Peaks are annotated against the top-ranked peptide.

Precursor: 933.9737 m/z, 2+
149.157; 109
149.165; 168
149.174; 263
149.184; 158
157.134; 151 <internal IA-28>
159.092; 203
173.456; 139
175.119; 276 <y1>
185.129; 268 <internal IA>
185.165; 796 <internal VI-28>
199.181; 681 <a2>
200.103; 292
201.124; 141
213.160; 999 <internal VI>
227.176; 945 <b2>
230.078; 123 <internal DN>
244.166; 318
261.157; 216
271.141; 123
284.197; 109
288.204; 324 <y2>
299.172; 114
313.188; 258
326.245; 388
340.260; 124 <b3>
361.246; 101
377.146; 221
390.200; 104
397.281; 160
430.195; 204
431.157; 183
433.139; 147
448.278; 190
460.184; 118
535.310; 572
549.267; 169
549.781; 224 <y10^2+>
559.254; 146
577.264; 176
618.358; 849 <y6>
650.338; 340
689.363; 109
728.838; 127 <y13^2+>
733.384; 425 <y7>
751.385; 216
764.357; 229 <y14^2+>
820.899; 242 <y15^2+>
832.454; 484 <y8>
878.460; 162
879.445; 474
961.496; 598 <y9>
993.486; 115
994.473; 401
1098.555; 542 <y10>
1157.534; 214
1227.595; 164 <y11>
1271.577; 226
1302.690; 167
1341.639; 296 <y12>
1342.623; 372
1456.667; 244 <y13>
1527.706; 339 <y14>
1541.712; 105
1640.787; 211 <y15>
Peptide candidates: {"IIIADNEHEVDSGSVIR": "strong"}
Elemental formula: C79H131N23O29
Calculated mass: 1865.9483 Da
Explained intensity: 54%
Organism: Fusobacterium nucleatum
Order not shown by the fragments: S12-V15

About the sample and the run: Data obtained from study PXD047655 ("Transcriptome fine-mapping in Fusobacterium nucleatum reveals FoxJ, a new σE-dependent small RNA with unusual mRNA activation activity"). Organism: Fusobacterium nucleatum subsp. nucleatum ATCC 23726. Conditions of this sample: strain: ATCC 23726; material: cells; genome: NZ_CP028109.1. enzyme=trypsin. Mass spectrometer Orbitrap Fusion, fragmentation HCD.